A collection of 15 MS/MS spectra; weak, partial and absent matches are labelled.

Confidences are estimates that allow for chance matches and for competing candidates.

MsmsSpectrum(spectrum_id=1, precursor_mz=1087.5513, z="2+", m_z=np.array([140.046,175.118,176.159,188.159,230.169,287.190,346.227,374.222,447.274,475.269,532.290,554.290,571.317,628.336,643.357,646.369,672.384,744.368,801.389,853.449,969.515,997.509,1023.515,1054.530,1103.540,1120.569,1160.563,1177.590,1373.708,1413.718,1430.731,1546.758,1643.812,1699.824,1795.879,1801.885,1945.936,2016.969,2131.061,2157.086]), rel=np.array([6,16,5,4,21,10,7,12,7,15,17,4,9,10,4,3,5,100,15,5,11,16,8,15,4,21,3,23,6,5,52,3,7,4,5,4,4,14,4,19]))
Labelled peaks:
m/z 175.118: y1 +R
m/z 571.317: y5
m/z 628.336: y6 +G
m/z 853.449: y8 +PQ
m/z 1023.515: y10 +P[+15.9949]G
m/z 1120.569: y11 +P
m/z 1177.590: y12 +G
m/z 1373.708: y14 +PV
m/z 1430.731: y15 +G
m/z 1699.824: y18 +GPD
m/z 287.190: b1 +[+229.1629]-G
m/z 374.222: b2 +S
m/z 475.269: b3 +T
m/z 532.290: b4 +G
m/z 744.368: b6 +PD
m/z 801.389: b7 +G
m/z 997.509: b9 +PV
m/z 1054.530: b10 +G
m/z 1546.758: b15
m/z 554.290: y5-NH3
m/z 1103.540: y11-NH3
m/z 1160.563: y12-NH3
m/z 346.227: a2
m/z 447.274: a3
m/z 969.515: a9
m/z 230.169: whole tag
Suggested sequence: [+229.1629]-GSTGPDGPVGPP[+15.9949]GPQGP[+15.9949]P[+15.9949]GLR (likely, 75%)

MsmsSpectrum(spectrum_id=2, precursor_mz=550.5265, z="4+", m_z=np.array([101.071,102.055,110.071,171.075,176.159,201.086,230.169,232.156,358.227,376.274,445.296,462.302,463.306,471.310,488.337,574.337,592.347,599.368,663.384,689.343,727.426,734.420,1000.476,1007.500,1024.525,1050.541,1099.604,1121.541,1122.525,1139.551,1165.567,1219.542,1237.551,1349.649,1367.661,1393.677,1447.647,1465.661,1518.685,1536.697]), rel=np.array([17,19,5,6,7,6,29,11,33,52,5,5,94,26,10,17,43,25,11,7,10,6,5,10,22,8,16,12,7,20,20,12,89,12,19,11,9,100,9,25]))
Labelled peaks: no ion series assigned
Suggested sequence: unassigned

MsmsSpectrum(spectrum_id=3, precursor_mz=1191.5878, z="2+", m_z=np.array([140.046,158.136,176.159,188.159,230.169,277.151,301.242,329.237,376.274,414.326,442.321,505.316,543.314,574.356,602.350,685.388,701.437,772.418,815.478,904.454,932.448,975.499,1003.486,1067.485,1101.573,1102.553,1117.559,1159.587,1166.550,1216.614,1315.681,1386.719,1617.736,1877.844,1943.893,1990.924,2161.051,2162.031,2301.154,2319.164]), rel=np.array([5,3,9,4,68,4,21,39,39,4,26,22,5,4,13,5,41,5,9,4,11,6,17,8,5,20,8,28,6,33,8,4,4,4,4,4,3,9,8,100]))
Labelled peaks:
m/z 376.274: y1 +K[+229.1629]
m/z 505.316: y2 +E
m/z 701.437: y4 +PV
m/z 815.478: y5 +N
m/z 1159.587: y8 +PSC[+57.0215]
m/z 1216.614: y9 +G
m/z 1315.681: y10 +V
m/z 1386.719: y11 +A
m/z 329.237: b1 +[+229.1629]-V
m/z 442.321: b2 +I
m/z 602.350: b3 +C[+57.0215]
m/z 1067.485: b7
m/z 1166.550: b8 +V
m/z 1877.844: b15
m/z 685.388: b4-CH4SO
m/z 772.418: b5-CH4SO
m/z 932.448: b6-CH4SO
m/z 1003.486: b7-CH4SO
m/z 1102.553: b8-CH4SO
m/z 1617.736: b13-CH4SO
m/z 301.242: a1
m/z 414.326: a2
m/z 574.356: a3
m/z 230.169: whole tag
Suggested sequence: [+229.1629]-VIC[+57.0215]M[+15.9949]SC[+57.0215]AVGPSC[+57.0215]NPVEK[+229.1629] (confident, 99%)
Modified residues: a TMT 6/10/11-plex tag on the N-terminus, carbamidomethylation on C3, oxidation on M4, carbamidomethylation on C6, carbamidomethylation on C12 and a TMT 6/10/11-plex tag on K17; Calculated monoisotopic mass: 2381.1617 Da; Taxon: Nematostella vectensis; Termini: one end was not made by the enzyme

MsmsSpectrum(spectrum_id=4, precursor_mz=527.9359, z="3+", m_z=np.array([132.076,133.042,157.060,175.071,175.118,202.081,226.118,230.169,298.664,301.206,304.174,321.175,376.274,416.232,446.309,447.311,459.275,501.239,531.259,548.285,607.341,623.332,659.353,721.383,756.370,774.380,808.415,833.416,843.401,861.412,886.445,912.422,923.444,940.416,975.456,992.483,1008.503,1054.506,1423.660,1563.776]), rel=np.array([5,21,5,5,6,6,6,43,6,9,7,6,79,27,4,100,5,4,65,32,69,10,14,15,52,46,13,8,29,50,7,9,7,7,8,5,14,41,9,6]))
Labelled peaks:
m/z 376.274: y1 +K[+229.1629]
m/z 447.311: y2 +A
m/z 607.341: y3 +C[+57.0215]
m/z 304.174: y3++
m/z 721.383: y4 +N
m/z 808.415: y5 +S
m/z 923.444: y6 +D
m/z 659.353: b4
m/z 774.380: b5 +D
m/z 861.412: b6 +S
m/z 975.456: b7 +N
m/z 321.175: b4-H2O++
m/z 756.370: b5-H2O
m/z 843.401: b6-H2O
m/z 833.416: a6
m/z 202.081: int(SN)
m/z 133.042: C(cam) immonium
m/z 230.169: whole tag
Suggested sequence: ADDK[+229.1629]DSNC[+57.0215]AK[+229.1629] (confident, 99%)
Modified residues: a TMT 6/10/11-plex tag on K4, carbamidomethylation on C8 and a TMT 6/10/11-plex tag on K10; Calculated monoisotopic mass: 1580.7870 Da; Taxon: Nematostella vectensis

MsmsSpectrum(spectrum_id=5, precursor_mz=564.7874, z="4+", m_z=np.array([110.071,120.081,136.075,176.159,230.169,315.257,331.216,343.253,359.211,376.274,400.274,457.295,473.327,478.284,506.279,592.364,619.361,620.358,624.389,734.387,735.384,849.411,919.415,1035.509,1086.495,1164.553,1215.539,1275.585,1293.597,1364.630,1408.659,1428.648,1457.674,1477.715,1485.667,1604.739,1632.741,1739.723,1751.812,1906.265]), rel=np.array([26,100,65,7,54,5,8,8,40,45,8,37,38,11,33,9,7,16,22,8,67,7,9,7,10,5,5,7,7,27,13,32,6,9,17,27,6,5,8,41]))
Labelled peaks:
m/z 376.274: y1 +K[+229.1629]
m/z 624.389: y3 +FT
m/z 1408.659: y10
m/z 343.253: b1 +[+229.1629]-I
m/z 400.274: b2 +G
m/z 457.295: b3 +G
m/z 620.358: b4 +Y
m/z 735.384: b5 +D
m/z 1086.495: b8 +IAE[+37.9469]
m/z 1215.539: b9 +E
m/z 1428.648: b11 +VN
m/z 1485.667: b12 +G
m/z 1632.741: b13 +F
m/z 315.257: a1
m/z 592.364: a4
m/z 1457.674: a12
m/z 1604.739: a13
m/z 120.081: F immonium
m/z 136.075: Y immonium
m/z 230.169: whole tag
Suggested sequence: [+229.1629]-IGGYDIAEEVNGFFTK[+229.1629], carrying a calcium ion in place of two protons (+37.947 Da) at an undetermined site (probable, 90%)
Taxon: Nematostella vectensis

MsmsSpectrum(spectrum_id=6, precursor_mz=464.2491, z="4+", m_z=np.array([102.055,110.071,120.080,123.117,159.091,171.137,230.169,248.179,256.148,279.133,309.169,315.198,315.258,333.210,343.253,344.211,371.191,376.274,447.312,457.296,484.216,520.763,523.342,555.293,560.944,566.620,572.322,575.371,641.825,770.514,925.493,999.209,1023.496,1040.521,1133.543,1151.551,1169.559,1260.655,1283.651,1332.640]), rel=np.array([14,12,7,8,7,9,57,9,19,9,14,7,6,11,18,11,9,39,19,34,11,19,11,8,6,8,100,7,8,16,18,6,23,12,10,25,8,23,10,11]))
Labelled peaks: no ion series assigned
Suggested sequence: no peptide assigned

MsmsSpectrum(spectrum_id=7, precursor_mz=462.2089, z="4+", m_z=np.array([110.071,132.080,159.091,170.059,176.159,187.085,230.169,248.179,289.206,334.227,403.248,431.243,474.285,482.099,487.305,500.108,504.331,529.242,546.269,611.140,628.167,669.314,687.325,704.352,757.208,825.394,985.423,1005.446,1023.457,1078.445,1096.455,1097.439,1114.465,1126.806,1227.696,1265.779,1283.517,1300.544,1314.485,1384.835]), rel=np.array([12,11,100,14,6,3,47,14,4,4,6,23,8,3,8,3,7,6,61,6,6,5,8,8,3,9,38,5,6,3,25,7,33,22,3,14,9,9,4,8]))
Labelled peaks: no ion series assigned
Suggested sequence: unassigned

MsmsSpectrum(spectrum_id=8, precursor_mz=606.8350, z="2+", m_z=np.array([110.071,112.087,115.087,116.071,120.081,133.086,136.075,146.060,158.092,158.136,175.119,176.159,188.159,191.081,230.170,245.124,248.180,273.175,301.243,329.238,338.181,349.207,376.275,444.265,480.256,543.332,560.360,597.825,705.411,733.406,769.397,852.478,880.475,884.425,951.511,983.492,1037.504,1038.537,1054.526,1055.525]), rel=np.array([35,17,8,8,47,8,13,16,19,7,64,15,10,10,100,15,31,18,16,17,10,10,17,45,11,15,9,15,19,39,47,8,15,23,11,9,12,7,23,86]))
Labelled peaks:
m/z 175.119: y1 +R
m/z 480.256: y4 +FAS
m/z 769.397: y6 +VW[+3.9949]
m/z 884.425: y7 +D
m/z 329.238: b1 +[+229.1629]-V
m/z 444.265: b2 +D
m/z 543.332: b3 +V
m/z 733.406: b4 +W[+3.9949]
m/z 880.475: b5 +F
m/z 951.511: b6 +A
m/z 1038.537: b7 +S
m/z 158.092: y1-NH3
m/z 245.124: y2-NH3
m/z 301.243: a1
m/z 705.411: a4
m/z 852.478: a5
m/z 597.825: prec-H2O++
m/z 112.087: R-NH3 immonium
m/z 120.081: F immonium
m/z 230.170: whole tag
Suggested sequence: [+229.1629]-VDVW[+3.9949]FASR (probable, 90%)
Modified residues: a TMT 6/10/11-plex tag on the N-terminus and oxidation to kynurenine on W4; Calculated monoisotopic mass: 1211.6502 Da; Taxon: Nematostella vectensis

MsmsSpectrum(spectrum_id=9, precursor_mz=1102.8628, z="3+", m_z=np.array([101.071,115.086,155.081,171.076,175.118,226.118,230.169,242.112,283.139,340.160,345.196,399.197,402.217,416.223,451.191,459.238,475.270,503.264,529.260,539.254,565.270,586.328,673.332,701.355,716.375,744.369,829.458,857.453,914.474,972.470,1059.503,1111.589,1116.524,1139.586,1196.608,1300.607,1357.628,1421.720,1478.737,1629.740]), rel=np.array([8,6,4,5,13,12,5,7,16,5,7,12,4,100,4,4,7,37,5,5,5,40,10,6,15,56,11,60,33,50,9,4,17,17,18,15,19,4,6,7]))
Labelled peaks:
m/z 175.118: y1 +R
m/z 416.223: y4 +P[+15.9949]GA
m/z 586.328: y6 +GI
m/z 701.355: y7 +D
m/z 972.470: y10 +P[+15.9949]GT
m/z 1059.503: y11 +S
m/z 1116.524: y12 +G
m/z 1300.607: y14 +P[+15.9949]A
m/z 1357.628: y15 +G
m/z 1629.740: y18 +GSQ
m/z 345.196: b1 +[+229.1629]-D
m/z 402.217: b2 +G
m/z 503.264: b3 +T
m/z 673.332: b5 +P[+15.9949]G
m/z 744.369: b6 +A
m/z 857.453: b7 +I
m/z 914.474: b8 +G
m/z 1139.586: b10 +PQ
m/z 1196.608: b11 +G
m/z 1421.720: b13 +PQ
m/z 1478.737: b14 +G
m/z 399.197: y4-NH3
m/z 475.270: a3
m/z 716.375: a6
m/z 829.458: a7
m/z 1111.589: a10
m/z 155.081: int(GP)
m/z 171.076: int(P[+15.9949]G)
m/z 226.118: int(PQ)
m/z 242.112: int(P[+15.9949]GA)
m/z 283.139: int(GPQ)
m/z 340.160: int(GPQG)
m/z 539.254: int(PQGAQG)
m/z 565.270: int(PQGPQG)
m/z 101.071: Q immonium
m/z 230.169: whole tag
Suggested sequence: [+229.1629]-DGTP[+15.9949]GAIGPQGPQGAQGSQGP[+15.9949]AGSP[+15.9949]GTDGIP[+15.9949]GAR (likely, 75%)

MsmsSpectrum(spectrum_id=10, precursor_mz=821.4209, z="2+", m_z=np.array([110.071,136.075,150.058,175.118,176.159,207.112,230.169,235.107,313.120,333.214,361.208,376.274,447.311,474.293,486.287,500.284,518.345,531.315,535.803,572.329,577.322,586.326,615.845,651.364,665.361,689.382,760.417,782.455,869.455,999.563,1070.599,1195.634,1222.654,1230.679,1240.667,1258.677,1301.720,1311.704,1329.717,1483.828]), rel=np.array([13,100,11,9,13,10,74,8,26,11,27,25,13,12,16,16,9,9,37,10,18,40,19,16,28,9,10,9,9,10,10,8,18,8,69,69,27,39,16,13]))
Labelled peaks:
m/z 150.058: y1 +M
m/z 313.120: y2 +Y
m/z 999.563: b6
m/z 500.284: b6++
m/z 1070.599: b7 +A
m/z 535.803: b7++
m/z 586.326: b8++ +T
m/z 1258.677: b9 +S
m/z 1329.717: b10 +A
m/z 665.361: b10++
m/z 577.322: b8-H2O++
m/z 1240.667: b9-H2O
m/z 1311.704: b10-H2O
m/z 1230.679: a9
m/z 1301.720: a10
m/z 207.112: int(AY-CO)
m/z 235.107: int(AY)
m/z 136.075: Y immonium
m/z 230.169: whole tag
Suggested sequence: [+229.1629]-EREELLATSAYM (confident, 99%)
Modified residues: a TMT 6/10/11-plex tag on the N-terminus; Calculated monoisotopic mass: 1640.8283 Da; Taxon: Nematostella vectensis; Termini: one end was not made by the enzyme

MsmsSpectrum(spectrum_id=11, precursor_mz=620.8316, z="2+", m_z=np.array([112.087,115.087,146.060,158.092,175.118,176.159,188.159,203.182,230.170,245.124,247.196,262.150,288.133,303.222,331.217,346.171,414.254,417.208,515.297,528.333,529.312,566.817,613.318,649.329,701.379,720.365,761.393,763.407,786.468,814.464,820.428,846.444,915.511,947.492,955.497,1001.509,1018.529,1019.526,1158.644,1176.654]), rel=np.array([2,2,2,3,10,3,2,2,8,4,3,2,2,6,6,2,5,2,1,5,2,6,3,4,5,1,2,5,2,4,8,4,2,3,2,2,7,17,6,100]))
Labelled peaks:
m/z 175.118: y1 +R
m/z 262.150: y2 +S
m/z 763.407: y6
m/z 331.217: b1 +[+229.1629]-T
m/z 158.092: y1-NH3
m/z 245.124: y2-NH3
m/z 346.171: y3-NH3
m/z 649.329: y5-NH3
m/z 846.444: y7-CH4SO
m/z 414.254: b2-CH4SO
m/z 701.379: b4-CH4SO
m/z 814.464: b5-CH4SO
m/z 915.511: b6-CH4SO
m/z 303.222: a1
m/z 112.087: R-NH3 immonium
m/z 230.170: whole tag
Suggested sequence: [+229.1629]-TM[+15.9949]PW[+3.9949]LTSR (likely, 70%)

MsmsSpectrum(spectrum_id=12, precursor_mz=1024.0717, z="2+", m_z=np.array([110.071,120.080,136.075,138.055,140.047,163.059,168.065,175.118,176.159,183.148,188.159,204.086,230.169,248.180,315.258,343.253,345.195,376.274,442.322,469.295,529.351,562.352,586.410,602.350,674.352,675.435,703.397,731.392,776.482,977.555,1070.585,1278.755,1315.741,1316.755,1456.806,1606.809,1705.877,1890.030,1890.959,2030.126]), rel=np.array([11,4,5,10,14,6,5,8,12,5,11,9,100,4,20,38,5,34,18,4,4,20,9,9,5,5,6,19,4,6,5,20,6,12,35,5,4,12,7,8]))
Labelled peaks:
m/z 376.274: y1 +K[+229.1629]
m/z 562.352: y2 +W
m/z 675.435: y3 +I
m/z 776.482: y4 +T
m/z 977.555: y6 +SN
m/z 343.253: b1 +[+229.1629]-I
m/z 442.322: b2 +V
m/z 602.350: b3 +C[+57.0215]
m/z 731.392: b4 +E
m/z 315.258: a1
m/z 703.397: a4
m/z 230.169: whole tag
Suggested sequence: [+229.1629]-IVC[+57.0215]EPIQ[+0.9840]SNTIWK[+229.1629] (likely, 80%) / [+229.1629]-IVC[+57.0215]EPIQSNTIWK[+229.1629] via the M+1 peak (unlikely, 20%)
Taxon: Nematostella vectensis

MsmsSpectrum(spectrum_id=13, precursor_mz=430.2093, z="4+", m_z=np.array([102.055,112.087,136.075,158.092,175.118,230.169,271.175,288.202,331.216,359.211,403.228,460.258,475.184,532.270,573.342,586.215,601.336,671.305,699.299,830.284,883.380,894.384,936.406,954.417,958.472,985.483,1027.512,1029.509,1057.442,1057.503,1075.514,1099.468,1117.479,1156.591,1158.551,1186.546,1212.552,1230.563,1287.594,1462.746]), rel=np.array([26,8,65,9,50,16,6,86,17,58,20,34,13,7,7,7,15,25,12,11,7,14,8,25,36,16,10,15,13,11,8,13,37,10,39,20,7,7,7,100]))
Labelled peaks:
m/z 175.118: y1 +R
m/z 288.202: y2 +L
m/z 403.228: y3 +D
m/z 532.270: y4 +E
m/z 883.380: y7 +IAE[+37.9469]
m/z 954.417: y8 +A
m/z 1117.479: y9 +Y
m/z 1230.563: y10 +I
m/z 359.211: b1 +[+229.1629]-E
m/z 601.336: b3 +EI
m/z 1186.546: b8
m/z 158.092: y1-NH3
m/z 271.175: y2-NH3
m/z 936.406: y8-H2O
m/z 1099.468: y9-H2O
m/z 1212.552: y10-H2O
m/z 671.305: y11-H2O++
m/z 331.216: a1
m/z 460.258: a2
m/z 573.342: a3
m/z 1158.551: a8
m/z 102.055: E immonium
m/z 112.087: R-NH3 immonium
m/z 136.075: Y immonium
m/z 230.169: whole tag
Suggested sequence: [+229.1629]-EEIYAIAEEDLR with a calcium ion in place of two protons (+37.947 Da); the site is not settled (probable, 90%)
Taxon: Nematostella vectensis

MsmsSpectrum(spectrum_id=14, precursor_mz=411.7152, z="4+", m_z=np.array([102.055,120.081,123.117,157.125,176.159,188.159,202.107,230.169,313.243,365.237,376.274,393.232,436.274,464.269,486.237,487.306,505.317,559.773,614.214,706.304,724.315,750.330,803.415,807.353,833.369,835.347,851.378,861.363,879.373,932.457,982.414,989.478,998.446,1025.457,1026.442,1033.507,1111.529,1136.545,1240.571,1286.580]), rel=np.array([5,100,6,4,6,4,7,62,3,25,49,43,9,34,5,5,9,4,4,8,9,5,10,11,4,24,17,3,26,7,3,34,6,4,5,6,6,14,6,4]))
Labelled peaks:
m/z 376.274: y1 +K[+229.1629]
m/z 505.317: y2 +E
m/z 932.457: y5 +E[+37.9469]FL
m/z 1033.507: y6 +T
m/z 393.232: b1 +[+229.1629]-Y
m/z 464.269: b2 +A
m/z 879.373: b5 +FTE[+37.9469]
m/z 1026.442: b6 +F
m/z 487.306: y2-H2O
m/z 861.363: b5-H2O
m/z 365.237: a1
m/z 436.274: a2
m/z 851.378: a5
m/z 998.446: a6
m/z 102.055: E immonium
m/z 120.081: F immonium
m/z 230.169: whole tag
Suggested sequence: [+229.1629]-YAFTEFLEK[+229.1629] and a calcium ion in place of two protons (+37.947 Da), position not fixed by the fragments (probable, 90%)
Taxon: Nematostella vectensis

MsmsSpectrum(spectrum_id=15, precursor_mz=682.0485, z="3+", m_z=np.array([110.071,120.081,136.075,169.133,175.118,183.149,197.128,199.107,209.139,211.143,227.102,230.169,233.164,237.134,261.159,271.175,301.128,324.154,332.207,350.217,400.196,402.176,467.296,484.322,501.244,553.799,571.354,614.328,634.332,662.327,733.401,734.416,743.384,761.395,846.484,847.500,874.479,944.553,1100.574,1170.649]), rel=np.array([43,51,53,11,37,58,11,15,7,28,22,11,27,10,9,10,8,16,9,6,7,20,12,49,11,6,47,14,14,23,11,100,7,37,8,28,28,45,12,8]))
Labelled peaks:
m/z 175.118: y1 +R
m/z 484.322: y4 +PVL
m/z 571.354: y5 +S
m/z 734.416: y6 +Y
m/z 847.500: y7 +L
m/z 944.553: y8 +P
m/z 1170.649: y10 +PE
m/z 261.159: b2 +FL
m/z 662.327: b5 +TYH
m/z 761.395: b6 +V
m/z 874.479: b7 +L
m/z 1100.574: b9 +PE
m/z 271.175: y2-NH3
m/z 467.296: y4-NH3
m/z 743.384: b6-H2O
m/z 233.164: a2
m/z 634.332: a5
m/z 733.401: a6
m/z 846.484: a7
m/z 169.133: int(PV-CO)
m/z 183.149: int(LP-CO)
m/z 197.128: int(PV)
m/z 199.107: int(PE-CO)
m/z 209.139: int(HV-CO)
m/z 211.143: int(LP)
m/z 227.102: int(PE)
m/z 237.134: int(HV)
m/z 301.128: int(YH)
m/z 324.154: int(PEP)
m/z 350.217: int(HVL)
m/z 400.196: int(YHV)
m/z 402.176: int(TYH)
m/z 501.244: int(TYHV)
m/z 110.071: H immonium
m/z 120.081: F immonium
m/z 136.075: Y immonium
Suggested sequence: FLTYHVLPEPLYSPVLR (confident, 99%)
Modified residues: none; Calculated monoisotopic mass: 2043.1193 Da; Taxon: Nematostella vectensis

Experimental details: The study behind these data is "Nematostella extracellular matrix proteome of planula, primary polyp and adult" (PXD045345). The biological source of the sample is Nematostella vectensis. Peptides were generated by digestion with trypsin. The instrument in this experiment was Q Exactive.